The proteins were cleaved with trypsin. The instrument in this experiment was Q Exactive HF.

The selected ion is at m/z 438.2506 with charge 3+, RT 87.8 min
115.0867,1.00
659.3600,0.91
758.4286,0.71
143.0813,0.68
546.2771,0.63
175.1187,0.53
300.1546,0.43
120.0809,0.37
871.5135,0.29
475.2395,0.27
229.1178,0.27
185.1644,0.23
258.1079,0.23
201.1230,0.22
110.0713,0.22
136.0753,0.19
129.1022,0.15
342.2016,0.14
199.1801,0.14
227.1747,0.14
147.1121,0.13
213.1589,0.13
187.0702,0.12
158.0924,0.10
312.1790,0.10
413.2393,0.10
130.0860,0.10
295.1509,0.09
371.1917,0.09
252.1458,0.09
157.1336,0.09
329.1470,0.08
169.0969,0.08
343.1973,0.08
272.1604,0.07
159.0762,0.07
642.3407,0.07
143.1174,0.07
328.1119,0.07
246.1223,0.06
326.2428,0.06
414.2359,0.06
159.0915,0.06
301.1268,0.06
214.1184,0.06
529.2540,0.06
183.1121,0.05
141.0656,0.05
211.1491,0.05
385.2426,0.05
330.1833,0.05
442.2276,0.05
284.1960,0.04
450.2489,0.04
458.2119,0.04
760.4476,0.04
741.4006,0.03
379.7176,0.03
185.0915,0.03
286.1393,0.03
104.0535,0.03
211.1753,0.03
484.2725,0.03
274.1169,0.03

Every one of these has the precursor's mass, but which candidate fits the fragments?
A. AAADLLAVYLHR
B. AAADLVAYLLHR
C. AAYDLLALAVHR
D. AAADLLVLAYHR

D fits best.

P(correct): 99%
Ion assignments: imm. H = 110.07, a2 = 115.09, imm. Y = 136.08, b2 = 143.08, y1-NH3 = 158.09, int. AD-CO = 159.08, y1 = 175.12, int. LV-CO = 185.16, int. AD = 187.07, int. LL-CO = 199.18, int. DL-CO = 201.12, int. LV = 213.16, b3 = 214.12, int. LL = 227.17, int. DL = 229.12, int. AAD = 258.11, int. VLA = 284.20, y2-NH3 = 295.15, int. ADL = 300.15, int. YH = 301.13, y2 = 312.18, int. LLV = 326.24, b4 = 329.15, y5++ = 330.18, int. DLL = 342.20, int. AADL = 371.19, y6++ = 379.72, int. ADLL = 413.24, a5 = 414.24, b5 = 442.23, y3-NH3 = 458.21, y3 = 475.24, y4-NH3 = 529.25, y4 = 546.28, y5-NH3 = 642.34, y5 = 659.36, y6-NH3 = 741.40, y6 = 758.43, y7 = 871.51